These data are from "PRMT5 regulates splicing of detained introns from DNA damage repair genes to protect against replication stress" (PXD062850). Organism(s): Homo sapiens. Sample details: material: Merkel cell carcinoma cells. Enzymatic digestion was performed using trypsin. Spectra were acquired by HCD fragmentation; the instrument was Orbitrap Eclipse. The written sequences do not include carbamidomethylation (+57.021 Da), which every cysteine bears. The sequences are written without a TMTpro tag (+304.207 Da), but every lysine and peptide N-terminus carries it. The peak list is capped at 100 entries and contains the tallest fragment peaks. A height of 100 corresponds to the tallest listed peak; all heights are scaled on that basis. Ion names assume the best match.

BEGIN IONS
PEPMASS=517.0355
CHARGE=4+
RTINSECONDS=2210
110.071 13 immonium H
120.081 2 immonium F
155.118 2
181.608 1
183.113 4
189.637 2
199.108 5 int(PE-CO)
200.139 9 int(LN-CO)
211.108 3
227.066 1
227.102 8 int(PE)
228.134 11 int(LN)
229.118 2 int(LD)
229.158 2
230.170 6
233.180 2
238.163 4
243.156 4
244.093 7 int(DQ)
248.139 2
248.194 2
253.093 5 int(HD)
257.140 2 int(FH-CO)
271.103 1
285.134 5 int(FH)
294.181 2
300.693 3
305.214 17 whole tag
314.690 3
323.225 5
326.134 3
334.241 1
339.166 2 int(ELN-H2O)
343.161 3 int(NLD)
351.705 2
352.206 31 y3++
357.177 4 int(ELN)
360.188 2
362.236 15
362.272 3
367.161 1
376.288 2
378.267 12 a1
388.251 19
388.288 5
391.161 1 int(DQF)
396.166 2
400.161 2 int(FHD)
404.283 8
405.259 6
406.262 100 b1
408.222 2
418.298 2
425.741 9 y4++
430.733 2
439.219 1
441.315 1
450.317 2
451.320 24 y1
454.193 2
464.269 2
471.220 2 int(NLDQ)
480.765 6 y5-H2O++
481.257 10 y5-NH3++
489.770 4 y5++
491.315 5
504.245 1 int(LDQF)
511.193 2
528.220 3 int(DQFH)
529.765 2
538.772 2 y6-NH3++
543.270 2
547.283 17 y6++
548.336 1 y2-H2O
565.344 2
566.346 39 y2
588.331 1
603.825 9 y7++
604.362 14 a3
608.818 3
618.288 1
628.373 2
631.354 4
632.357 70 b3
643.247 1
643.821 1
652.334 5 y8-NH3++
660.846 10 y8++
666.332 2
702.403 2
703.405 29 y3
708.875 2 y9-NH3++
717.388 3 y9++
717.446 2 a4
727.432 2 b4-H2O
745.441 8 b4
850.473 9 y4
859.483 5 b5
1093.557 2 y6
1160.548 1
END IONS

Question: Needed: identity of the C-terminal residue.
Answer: Lysine, written K.

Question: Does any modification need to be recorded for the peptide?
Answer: No reportable modification.

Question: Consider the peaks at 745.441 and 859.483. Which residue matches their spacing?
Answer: The residue mass of asparagine (N) is 114.043, which matches the gap of 114.042.

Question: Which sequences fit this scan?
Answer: TPELNLDQFHDK, almost certain, 99%

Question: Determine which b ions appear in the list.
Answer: b1, b3, b4 and b5.

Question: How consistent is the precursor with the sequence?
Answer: A theoretical m/z of 517.0357 puts the error at -0.4 ppm.

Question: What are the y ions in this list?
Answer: y1, y2, y3, y4, y5, y6, y7, y8 and y9.

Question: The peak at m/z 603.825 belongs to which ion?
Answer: m/z 603.825 is identified as y7++, representing the last 7 residues (LDQFHDK), charge 2+.